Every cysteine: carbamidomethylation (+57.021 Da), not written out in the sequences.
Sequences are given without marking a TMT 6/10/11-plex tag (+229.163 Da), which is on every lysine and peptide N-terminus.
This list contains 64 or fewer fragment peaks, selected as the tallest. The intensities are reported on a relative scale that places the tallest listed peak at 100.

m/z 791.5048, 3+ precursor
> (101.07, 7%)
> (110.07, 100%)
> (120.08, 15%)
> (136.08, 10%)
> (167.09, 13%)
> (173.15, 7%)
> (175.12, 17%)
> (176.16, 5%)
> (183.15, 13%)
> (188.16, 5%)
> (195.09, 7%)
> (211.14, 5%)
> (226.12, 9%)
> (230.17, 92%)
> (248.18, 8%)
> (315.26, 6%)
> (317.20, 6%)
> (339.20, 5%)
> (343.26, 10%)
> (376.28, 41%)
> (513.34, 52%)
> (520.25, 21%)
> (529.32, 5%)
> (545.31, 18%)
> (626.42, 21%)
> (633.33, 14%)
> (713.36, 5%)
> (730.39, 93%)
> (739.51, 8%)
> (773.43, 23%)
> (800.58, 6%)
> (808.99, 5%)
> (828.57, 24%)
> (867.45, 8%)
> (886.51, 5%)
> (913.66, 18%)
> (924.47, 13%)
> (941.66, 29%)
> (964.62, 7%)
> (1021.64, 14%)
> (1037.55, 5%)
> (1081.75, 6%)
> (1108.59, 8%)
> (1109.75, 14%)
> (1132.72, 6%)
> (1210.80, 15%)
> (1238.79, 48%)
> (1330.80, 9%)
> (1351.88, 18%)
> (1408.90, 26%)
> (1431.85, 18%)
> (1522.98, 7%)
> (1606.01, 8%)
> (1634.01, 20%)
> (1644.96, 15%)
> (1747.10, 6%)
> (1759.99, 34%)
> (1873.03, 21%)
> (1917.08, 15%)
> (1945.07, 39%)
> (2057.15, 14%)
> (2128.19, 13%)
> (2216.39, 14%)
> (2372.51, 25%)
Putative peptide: LQKLPAELGPQLLHK
Conf.: near certain
Modified residues: only the fixed ones | Calculated monoisotopic mass: 2371.4924 Da | Precursor error: +0.1 ppm | Bond coverage: 11 of 14 | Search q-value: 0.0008 | Taxon: Homo sapiens | Observed mass: 2371.493 Da | Order taken from the database: Q2-K3, P5-A6, P10-Q11
Marked peaks: 101.07 (Q immonium) | 110.07 (H immonium) | 183.15 (int(LP-CO)) | 211.14 (int(LP)) | 226.12 (int(PQ)) | 230.17 (whole tag) | 315.26 (a1) | 339.20 (int(PQL)) | 343.26 (b1) | 376.28 (y1) | 513.34 (y2) | 626.42 (y3) | 739.51 (y4) | 800.58 (a3) | 808.99 (b11-NH3++) | 828.57 (b3) | 913.66 (a4) | 941.66 (b4) | 964.62 (y6) | 1021.64 (y7) | 1081.75 (a6) | 1109.75 (b6) | 1210.80 (a7) | 1238.79 (b7) | 1351.88 (b8) | 1408.90 (b9) | 1431.85 (y11) | 1606.01 (a11) | 1634.01 (b11) | 1747.10 (b12) | 2372.51 (precursor)

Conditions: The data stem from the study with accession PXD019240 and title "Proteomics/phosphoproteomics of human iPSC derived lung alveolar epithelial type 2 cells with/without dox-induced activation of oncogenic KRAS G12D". Taxon: Homo sapiens. Conditions of this sample: strain: iPSC line with NKX2-1 GFP and SFTPC tdTomato reporters; material: iPSC-derived alveolar epithelial type 2 cells; genotype: doxycycline-inducible KRAS G12D in AAVS1; extract: whole proteome; tmt mix: doxycycline vs vehicle. Proteins were proteolysed with trypsin. Source instrument: Q Exactive HF-X. Peaks come from MaxQuant's processed lists, in which most multiply charged fragments are given as 1+.